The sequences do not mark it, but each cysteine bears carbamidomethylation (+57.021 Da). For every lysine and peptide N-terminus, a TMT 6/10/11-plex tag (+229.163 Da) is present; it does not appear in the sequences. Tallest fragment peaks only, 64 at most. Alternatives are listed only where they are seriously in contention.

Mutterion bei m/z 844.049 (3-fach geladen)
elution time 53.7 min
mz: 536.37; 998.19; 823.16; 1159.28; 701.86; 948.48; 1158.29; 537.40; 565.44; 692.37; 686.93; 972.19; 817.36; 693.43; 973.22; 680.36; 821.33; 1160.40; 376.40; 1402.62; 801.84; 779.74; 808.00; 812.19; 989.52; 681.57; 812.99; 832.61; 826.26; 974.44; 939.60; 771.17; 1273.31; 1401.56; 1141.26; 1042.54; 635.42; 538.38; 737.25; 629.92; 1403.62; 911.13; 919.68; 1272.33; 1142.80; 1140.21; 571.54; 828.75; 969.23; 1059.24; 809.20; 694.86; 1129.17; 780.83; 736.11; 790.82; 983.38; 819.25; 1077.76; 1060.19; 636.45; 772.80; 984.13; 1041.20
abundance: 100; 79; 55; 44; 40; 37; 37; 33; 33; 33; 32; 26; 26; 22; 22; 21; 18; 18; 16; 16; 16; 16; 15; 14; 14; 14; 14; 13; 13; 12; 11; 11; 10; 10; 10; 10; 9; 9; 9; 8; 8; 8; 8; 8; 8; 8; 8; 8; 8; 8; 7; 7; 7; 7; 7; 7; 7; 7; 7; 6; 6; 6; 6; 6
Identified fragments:
* 536.37 = y2
* 998.19 = b15 2+
* 701.86 = b10 2+
* 948.48 = b14 2+
* 565.44 = b3
* 692.37 = y4
* 686.93 = y9 2+
* 680.36 = b4
* 821.33 = y5
* 376.40 = y1
* 1402.62 = b10
* 779.74 = y11 2+
* 939.60 = b14-H2O 2+
* 635.42 = y3
* 1403.62 = b10 isotope
* 911.13 = b13-H2O 2+
* 919.68 = b13 2+
* 983.38 = y14 2+
* 772.80 = b11-H2O 2+
Call: TYADYESVN[+0.9840]ECM[+15.9949]EGVCK (75%)
Precursor neutral mass: 2529.125 Da

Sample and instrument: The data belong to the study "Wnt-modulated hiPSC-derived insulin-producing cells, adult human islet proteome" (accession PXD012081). Organism(s): Homo sapiens. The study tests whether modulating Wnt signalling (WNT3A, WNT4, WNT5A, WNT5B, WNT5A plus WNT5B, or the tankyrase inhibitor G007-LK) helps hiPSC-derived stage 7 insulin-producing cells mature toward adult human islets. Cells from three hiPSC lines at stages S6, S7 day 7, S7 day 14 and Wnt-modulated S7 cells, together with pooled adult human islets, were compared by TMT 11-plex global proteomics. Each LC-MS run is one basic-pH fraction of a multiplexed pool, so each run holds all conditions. Enzyme: trypsin. Which instrument and fragmentation? Orbitrap Fusion and CID. Fragment tolerance: 0.5 m/z.